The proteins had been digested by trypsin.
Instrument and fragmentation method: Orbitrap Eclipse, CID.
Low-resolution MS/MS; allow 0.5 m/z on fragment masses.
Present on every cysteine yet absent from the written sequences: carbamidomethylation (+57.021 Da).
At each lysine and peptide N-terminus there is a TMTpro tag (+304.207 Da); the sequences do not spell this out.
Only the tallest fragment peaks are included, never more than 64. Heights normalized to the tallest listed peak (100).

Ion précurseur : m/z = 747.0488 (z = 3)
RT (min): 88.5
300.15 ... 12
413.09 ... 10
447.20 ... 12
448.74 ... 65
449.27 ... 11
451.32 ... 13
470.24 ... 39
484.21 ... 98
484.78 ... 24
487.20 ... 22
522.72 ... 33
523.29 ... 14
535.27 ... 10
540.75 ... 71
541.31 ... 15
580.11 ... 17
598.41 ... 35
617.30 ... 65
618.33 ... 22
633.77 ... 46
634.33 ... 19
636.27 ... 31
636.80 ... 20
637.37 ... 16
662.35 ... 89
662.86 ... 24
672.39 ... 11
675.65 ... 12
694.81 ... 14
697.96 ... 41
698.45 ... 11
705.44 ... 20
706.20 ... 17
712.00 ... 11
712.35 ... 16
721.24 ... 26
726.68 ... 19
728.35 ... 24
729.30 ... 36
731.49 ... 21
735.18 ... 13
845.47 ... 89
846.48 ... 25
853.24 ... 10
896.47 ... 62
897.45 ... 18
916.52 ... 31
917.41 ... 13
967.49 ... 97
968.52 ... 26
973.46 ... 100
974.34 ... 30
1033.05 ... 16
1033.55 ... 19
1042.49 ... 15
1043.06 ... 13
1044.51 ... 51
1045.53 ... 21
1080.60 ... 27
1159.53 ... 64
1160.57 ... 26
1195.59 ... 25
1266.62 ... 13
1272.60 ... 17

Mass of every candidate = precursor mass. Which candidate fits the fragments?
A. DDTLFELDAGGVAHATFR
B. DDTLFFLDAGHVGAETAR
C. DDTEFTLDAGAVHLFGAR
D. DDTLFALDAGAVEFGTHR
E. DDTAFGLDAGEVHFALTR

D, that is, DDTLFALDAGAVEFGTHR. Series b and y, matched ions: 6 for A, 13 for B, 5 for C, 23 for D and 5 for E.

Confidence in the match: near certain
Identified fragments:
* 413.09 = y3
* 448.74 = y13+++ or b5++
* 470.24 = y4
* 487.20 = y9++
* 522.72 = y10++
* 535.27 = b2
* 617.30 = y5
* 633.77 = b9++
* 636.27 = b3
* 636.80 = y12++
* 662.35 = b10++
* 672.39 = y13++
* 697.96 = b11++
* 728.35 = y6-H2O
* 729.30 = y6-NH3
* 845.47 = y7
* 846.48 = y7 13C
* 853.24 = y16++
* 896.47 = b5
* 897.45 = b5 13C
* 916.52 = y8
* 917.41 = y8 13C
* 967.49 = b6
* 968.52 = b6 13C
* 973.46 = y9
* 974.34 = y9 13C
* 1033.05 = b17++
* 1044.51 = y10
* 1045.53 = y10 13C
* 1080.60 = b7
* 1159.53 = y11
* 1160.57 = y11 13C
* 1195.59 = b8
* 1266.62 = b9
* 1272.60 = y12